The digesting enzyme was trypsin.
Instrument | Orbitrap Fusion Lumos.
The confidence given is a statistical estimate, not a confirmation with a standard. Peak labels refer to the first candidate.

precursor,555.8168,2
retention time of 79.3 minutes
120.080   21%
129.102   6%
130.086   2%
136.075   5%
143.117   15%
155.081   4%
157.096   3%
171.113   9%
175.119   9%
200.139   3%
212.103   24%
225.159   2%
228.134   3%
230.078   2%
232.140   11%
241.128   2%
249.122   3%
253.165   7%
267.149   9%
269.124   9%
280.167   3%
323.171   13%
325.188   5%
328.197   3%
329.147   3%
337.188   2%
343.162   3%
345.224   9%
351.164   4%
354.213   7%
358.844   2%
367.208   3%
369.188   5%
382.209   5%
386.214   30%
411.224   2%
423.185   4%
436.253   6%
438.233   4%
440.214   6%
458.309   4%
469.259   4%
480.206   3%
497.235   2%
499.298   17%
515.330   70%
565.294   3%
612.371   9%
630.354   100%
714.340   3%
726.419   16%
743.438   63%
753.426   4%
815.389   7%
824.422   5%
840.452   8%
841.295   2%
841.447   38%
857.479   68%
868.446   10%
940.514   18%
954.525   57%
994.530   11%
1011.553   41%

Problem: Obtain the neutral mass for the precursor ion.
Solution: Evaluating 2 × (m/z − 1.00728) gives 1109.619 Da.

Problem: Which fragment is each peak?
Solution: 175.119 is y1 +R, 232.140 is y2 +G, 345.224 is y3 +I, 458.309 is y4 +L, 515.330 is y5 +G, 630.354 is y6 +S[Formyl], 743.438 is y7 +L, 857.479 is y8 +N, 954.525 is y9 +P, 1011.553 is y10 +G, 157.096 is b2 +VG, 328.197 is y3-NH3, 726.419 is y7-NH3, 840.452 is y8-NH3, 469.259 is y9-NH3++, 994.530 is y10-NH3, 351.164 is b4-NH3, 129.102 is a2, 143.117 is internal GL-CO, 155.081 is internal GP, 171.113 is internal GL, 200.139 is internal NL-CO, 212.103 is internal PN, 228.134 is internal NL, 269.124 is internal GPN, 325.188 is internal PNL, 343.162 is internal NLS[Formyl], 382.209 is internal GPNL, 440.214 is internal PNLS[Formyl], 497.235 is internal PNLS[Formyl]G

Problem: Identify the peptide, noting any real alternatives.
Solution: VGPNLS[Formyl]GLIGR (prob. 90%)

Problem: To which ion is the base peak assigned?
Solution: Identity of m/z 630.354: y6 - the last 6 residues (SGLIGR), charge 1+.